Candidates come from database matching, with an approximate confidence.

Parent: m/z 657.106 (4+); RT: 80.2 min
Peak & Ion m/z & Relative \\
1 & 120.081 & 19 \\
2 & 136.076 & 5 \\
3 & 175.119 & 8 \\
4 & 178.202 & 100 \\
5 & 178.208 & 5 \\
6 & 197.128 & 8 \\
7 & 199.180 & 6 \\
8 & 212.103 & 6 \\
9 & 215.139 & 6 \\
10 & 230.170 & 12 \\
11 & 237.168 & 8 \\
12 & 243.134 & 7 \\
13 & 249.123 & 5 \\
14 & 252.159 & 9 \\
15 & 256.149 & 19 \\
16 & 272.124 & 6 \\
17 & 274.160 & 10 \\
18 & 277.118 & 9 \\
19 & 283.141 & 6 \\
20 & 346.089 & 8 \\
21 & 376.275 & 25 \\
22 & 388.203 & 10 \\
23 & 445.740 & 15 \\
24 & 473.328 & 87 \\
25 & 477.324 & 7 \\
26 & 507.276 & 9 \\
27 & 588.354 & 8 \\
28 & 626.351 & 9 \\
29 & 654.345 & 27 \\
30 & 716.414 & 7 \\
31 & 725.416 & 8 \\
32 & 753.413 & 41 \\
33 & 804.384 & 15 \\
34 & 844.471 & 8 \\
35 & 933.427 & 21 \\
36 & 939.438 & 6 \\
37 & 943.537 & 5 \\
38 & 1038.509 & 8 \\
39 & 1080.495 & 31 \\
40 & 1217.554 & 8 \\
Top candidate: LEEGDLPNAVLLFEAAVQQDPK[TMT6plex]
Match confidence: 90%
Competing matches: none
Modified residues: a TMT 6/10/11-plex tag on K22
Chemical formula: C115[13C]4H190N27[15N]O38
Theoretical neutral mass: 2624.3900 Da
Bond coverage: 9 of 21
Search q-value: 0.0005
Protein: Peroxisomal targeting signal 1 receptor (Pex5, O09012)
Species: Mus musculus
Precursor neutral mass: 2624.395 Da
Peak labels:
- 120.081: F immonium
- 215.139: a2
- 230.170: whole tag
- 237.168: y2++
- 243.134: b2
- 272.124: int(EAA)
- 283.141: int(PNA)
- 376.275: y1
- 473.328: y2
- 588.354: y3
- 716.414: y4
- 844.471: y5
- 939.438: b9
- 943.537: y6
- 1038.509: b10

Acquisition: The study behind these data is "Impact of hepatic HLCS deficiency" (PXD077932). The sample under study is from Mus musculus. Experimental condition: run type: fraction series; material: liver; genotype: Hlcs floxed; time: 24 h fasted; tmt mix: eGFP-injected control and iCre-injected Hlcs liver knockout; fraction: 13. The proteins had been digested by trypsin. Note that the data were acquired on Orbitrap Fusion Lumos with HCD fragmentation.